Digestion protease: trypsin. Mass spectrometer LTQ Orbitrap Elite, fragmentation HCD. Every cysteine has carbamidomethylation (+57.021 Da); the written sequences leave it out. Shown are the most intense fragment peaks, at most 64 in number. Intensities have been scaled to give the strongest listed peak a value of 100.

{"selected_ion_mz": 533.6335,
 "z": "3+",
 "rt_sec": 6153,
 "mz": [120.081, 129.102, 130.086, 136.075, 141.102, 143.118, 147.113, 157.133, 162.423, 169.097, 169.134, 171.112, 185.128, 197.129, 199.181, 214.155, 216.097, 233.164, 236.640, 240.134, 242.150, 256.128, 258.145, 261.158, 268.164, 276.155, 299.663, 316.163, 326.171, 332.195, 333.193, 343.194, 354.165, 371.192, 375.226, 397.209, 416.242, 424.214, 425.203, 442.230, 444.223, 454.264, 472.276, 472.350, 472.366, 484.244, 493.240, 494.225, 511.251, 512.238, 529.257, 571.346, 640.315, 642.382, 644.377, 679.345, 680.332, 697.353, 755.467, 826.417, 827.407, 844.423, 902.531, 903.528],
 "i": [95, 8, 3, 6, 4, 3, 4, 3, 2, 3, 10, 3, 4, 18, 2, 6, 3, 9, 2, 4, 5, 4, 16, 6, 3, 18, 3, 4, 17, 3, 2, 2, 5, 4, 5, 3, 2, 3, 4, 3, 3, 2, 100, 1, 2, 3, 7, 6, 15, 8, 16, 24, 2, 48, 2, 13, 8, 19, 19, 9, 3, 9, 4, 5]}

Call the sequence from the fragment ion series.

The 3+ precursor at m/z 533.6335 corresponds to a neutral mass of 1597.879 Da.

Starting from water plus a proton (19.018), the y series reads from the C-terminus:
y1 147.113: +128.095 = K
y2 276.155: +129.042 = E
y3 375.226: +99.071 = V
y4 472.276: +97.050 = P
y5 571.346: +99.070 = V
y6 642.382: +71.036 = A
y7 755.467: +113.085 = L/I
y8 902.531: +147.064 = F
Between the last y ion and the whole peptide (MH+): 696.35 = a gap (residues unknown)

Stepping through the b ions from the N-terminus, beginning from a proton (1.007):
b2 242.150: +241.143 = a gap that fits L/I + Q (order open)
b3 371.192: +129.042 = E
b4 442.230: +71.038 = A
b5 529.257: +87.027 = S
b7 697.353: +168.096 = a gap that fits A + P (order open)
b8 844.423: +147.070 = F

What the steps support is {241.143}EAS{168.096}FLAVPVEK; they leave the rest open. Each L may be isoleucine.

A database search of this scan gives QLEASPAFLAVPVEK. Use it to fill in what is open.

241.143: QL, 241.143 by calculation
168.096: PA, 168.090 by calculation
The peptide's calculated mass is 1597.872 Da.

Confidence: confident
Peak annotations:
mz,ion
147.113,y1
276.155,y2
375.226,y3
472.276,y4
236.640,y4 2+
571.346,y5
642.382,y6
755.467,y7
902.531,y8
242.150,b2
371.192,b3
442.230,b4
529.257,b5
697.353,b7
844.423,b8
129.102,y1-H2O
130.086,y1-NH3
258.145,y2-H2O
454.264,y4-H2O
354.165,b3-NH3
424.214,b4-H2O
425.203,b4-NH3
511.251,b5-H2O
512.238,b5-NH3
679.345,b7-H2O
680.332,b7-NH3
826.417,b8-H2O
214.155,a2
343.194,a3
141.102,PA-CO internal
143.118,AV-CO internal
157.133,LA-CO internal
169.097,PA internal
169.134,VP-CO internal
171.112,AV internal
185.128,LA internal
197.129,VP internal
233.164,FL-CO internal
256.128,ASP internal
261.158,FL internal
268.164,AVP internal
326.171,PVE internal
332.195,AFL internal
120.081,immonium F
903.528,y8 M+1